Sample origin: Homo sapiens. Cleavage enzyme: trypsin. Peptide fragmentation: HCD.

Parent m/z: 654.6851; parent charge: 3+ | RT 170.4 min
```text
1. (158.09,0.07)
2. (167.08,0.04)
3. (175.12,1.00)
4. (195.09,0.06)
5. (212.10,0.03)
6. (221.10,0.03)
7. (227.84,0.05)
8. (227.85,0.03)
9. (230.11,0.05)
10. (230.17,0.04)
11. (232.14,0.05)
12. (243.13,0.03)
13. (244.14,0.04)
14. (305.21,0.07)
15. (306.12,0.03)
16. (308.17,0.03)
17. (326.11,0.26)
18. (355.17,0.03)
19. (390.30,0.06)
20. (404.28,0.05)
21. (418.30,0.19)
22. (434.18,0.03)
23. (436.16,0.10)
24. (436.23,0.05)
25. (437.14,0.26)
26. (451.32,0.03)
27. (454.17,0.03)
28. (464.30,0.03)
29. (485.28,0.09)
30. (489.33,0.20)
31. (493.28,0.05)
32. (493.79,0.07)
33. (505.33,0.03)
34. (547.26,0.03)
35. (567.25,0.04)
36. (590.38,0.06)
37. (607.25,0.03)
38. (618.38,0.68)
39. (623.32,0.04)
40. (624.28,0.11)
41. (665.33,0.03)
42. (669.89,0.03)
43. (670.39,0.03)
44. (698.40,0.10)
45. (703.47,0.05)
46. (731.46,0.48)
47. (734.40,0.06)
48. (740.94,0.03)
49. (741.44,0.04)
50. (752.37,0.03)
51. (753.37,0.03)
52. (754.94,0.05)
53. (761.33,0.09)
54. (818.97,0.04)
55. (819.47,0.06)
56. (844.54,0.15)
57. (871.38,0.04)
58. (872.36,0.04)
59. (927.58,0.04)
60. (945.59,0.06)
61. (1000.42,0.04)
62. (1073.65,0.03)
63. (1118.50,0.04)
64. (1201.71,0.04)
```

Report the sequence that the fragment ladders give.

Precursor m/z 654.6851, charge 3+, neutral mass 1961.033 Da.

Start at 19.018 (water plus a proton) and follow the y series from the C-terminus:
y1 175.12: +156.10 = R
y2 326.11: +150.99 = C(+47.98)
y3 454.17: +128.06 = Q
y4 567.25: +113.08 = L/I
y5 624.28: +57.03 = G
y6 761.33: +137.05 = H
y(n) 1118.50: +357.17 = a gap, left open
MH+ minus the last y ion: 843.54 = a gap, left open

b ladder (N-terminus first), start = proton (1.007):
b1 418.30: +417.29 = L/I with the terminal +304.21
b2 489.33: +71.03 = A
b3 618.38: +129.05 = E
b4 731.46: +113.08 = L/I
b5 844.54: +113.08 = L/I
b6 945.59: +101.05 = T
b7 1073.65: +128.06 = Q
b8 1201.71: +128.06 = Q

matched_peptide = [TMTpro]-LAELLTQQHGLQC[Trioxidation]R; calculated_mass = 1961.032 Da. The ladders do not distinguish L from I.

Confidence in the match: very likely
Peaks accounted for:
m/z 158.09: y1-NH3
m/z 175.12: y1
m/z 195.09: internal HG
m/z 212.10: internal TQ-H2O
m/z 230.11: internal TQ
m/z 243.13: internal EL
m/z 305.21: intact tag
m/z 308.17: internal HGL
m/z 326.11: y2
m/z 390.30: a1
m/z 418.30: b1
m/z 436.16: y3-H2O
m/z 436.23: internal QHGL
m/z 437.14: y3-NH3
m/z 454.17: y3
m/z 489.33: b2
m/z 567.25: y4
m/z 590.38: a3
m/z 607.25: y5-NH3
m/z 618.38: b3
m/z 624.28: y5
m/z 669.89: b9 2+
m/z 670.39: b9 2+ isotope
m/z 698.40: b10 2+
m/z 703.47: a4
m/z 731.46: b4
m/z 754.94: b11 2+
m/z 761.33: y6
m/z 818.97: b12 2+
m/z 819.47: b12 2+ isotope
m/z 844.54: b5
m/z 872.36: y7-NH3
m/z 927.58: b6-H2O
m/z 945.59: b6
m/z 1000.42: y8-NH3
m/z 1073.65: b7
m/z 1118.50: y9
m/z 1201.71: b8